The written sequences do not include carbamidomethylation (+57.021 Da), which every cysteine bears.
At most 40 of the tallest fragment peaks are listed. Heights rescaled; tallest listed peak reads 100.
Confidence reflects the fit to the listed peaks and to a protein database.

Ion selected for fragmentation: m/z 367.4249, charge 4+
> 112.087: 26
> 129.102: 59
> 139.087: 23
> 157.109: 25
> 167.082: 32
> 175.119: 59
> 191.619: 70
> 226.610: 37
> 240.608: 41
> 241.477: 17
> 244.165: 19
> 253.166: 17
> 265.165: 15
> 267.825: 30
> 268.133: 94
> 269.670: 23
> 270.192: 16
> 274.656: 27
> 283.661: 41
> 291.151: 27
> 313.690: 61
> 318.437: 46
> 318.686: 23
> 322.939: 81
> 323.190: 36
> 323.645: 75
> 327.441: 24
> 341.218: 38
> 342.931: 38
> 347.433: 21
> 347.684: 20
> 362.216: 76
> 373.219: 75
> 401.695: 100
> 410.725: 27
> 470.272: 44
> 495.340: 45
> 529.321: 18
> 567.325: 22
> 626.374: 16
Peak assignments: y6 2+ (362.216) | b5-H3PO4 2+ (323.645) | b3-H3PO4 2+ (191.619) | y5 2+ (313.690) | y1 (175.119) | b3 2+ (240.608) | precursor-H3PO4 4+ (342.931) | R-NH3 immonium (112.087) | b2 2+ (157.109) | y4 (529.321) | y5 (626.374) | y4 2+ (265.165)
Possible identities:
  RRS(+79.97)PS(+79.97)PPPTRR, secure
Mods: phosphorylation on S3 and phosphorylation on S5 | Calculated mass: 1465.6705 Da | Error: +0.0 ppm | Bonds covered: 6 of 10 | Taxon: Homo sapiens | Precursor neutral mass: 1465.670 Da

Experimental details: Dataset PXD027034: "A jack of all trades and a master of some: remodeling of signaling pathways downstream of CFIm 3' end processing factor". Taxonomy: Homo sapiens. Acquisition instrument: Q Exactive HF.